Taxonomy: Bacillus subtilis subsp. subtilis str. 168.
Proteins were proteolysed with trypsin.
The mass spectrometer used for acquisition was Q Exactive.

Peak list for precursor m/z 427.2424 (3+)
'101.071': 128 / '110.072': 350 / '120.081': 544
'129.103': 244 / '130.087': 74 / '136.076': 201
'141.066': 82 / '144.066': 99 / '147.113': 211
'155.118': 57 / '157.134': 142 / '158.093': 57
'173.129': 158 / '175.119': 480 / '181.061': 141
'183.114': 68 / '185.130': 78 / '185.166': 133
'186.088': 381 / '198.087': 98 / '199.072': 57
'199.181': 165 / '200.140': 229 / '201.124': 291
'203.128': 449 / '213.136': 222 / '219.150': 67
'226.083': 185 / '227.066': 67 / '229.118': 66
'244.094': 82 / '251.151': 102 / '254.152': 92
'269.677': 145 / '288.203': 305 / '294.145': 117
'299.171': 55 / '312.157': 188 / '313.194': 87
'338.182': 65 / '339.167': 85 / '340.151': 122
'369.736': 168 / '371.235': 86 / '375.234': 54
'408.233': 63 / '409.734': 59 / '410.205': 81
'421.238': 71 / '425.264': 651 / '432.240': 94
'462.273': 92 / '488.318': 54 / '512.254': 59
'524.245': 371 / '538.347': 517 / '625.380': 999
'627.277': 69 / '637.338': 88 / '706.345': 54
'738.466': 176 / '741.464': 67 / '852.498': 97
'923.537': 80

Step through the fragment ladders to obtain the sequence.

The precursor ion (m/z 427.2424, charge 3+) has a neutral mass of 1278.705 Da.

y series, C-terminal end first, starting from the mass of water plus a proton (19.018):
y1 175.119: +156.101 = R
y2 288.203: +113.084 = L/I
y3 425.264: +137.061 = H
y4 538.347: +113.083 = L/I
y5 625.380: +87.033 = S
y6 738.466: +113.086 = L/I
y7 852.498: +114.032 = N
y8 923.537: +71.039 = A
Difference between MH+ and the last y ion: 356.18 = a gap that this step does not resolve

These steps get as far as [356.18 Da]ANLSLHLR, leaving the gaps open. L is written for L/I.

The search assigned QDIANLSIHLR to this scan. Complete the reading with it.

QDI weighs 356.170, for the gap of 356.18.
Its calculated mass is 1278.704 Da, and the precursor gives 1278.705.

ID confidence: 0.99
Annotation: y1 = 175.12, y2 = 288.20, y3 = 425.26, y3 2+ = 213.14, y4 = 538.35, y4 2+ = 269.68, y5 = 625.38, y5 2+ = 313.19, y6 = 738.47, y6 2+ = 369.74, y7 = 852.50, y8 = 923.54, y8 2+ = 462.27, b2 = 244.09, y1-NH3 = 158.09, y3-NH3 = 408.23, b2-H2O = 226.08, b2-NH3 = 227.07, b3-H2O = 339.17, b3-NH3 = 340.15, b4-H2O = 410.21, b5-H2O = 524.25, b6-H2O = 637.34, a1 = 101.07, parent-H2O 3+ = 421.24, internal IA-CO = 157.13, internal LS-CO = 173.13, internal LS-H2O = 183.11, internal IA = 185.13, internal AN = 186.09, internal LS = 201.12, internal DI = 229.12, internal IH = 251.15, internal IAN = 299.17, internal SIH = 338.18, imm H = 110.07